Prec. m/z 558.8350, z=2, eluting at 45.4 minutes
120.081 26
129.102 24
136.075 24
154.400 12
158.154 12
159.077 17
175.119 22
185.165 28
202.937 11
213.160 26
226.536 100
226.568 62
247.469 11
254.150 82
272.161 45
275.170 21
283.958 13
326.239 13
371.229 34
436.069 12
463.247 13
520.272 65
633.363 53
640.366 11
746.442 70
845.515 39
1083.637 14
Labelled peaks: 129.10 (y1-H2O); 159.08 (b2); 185.17 (int IV-CO); 213.16 (int IV); 254.15 (b3-H2O); 272.16 (b3); 275.17 (y3); 371.23 (b4); 463.25 (y5); 520.27 (y6); 633.36 (y7); 746.44 (y8); 845.52 (y9)
Interpretation: ASIVIIGSTAGK, 99%
PTMs: none
Elemental formula: C49H89N13O16
Precursor mass error: +0.4 ppm
Bonds covered: 7 of 11
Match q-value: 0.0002
Measured neutral mass: 1115.655 Da
Order not fixed by the main ion series: A1-S2, S8-T9, A10-K12

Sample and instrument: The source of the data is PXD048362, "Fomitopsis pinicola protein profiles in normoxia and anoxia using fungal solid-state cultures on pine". The biological material was derived from Fomitopsis pinicola. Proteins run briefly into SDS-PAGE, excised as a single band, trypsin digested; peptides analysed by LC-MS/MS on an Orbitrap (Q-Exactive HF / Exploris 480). The digestion used trypsin. The mass spectrometer was Orbitrap Exploris 480.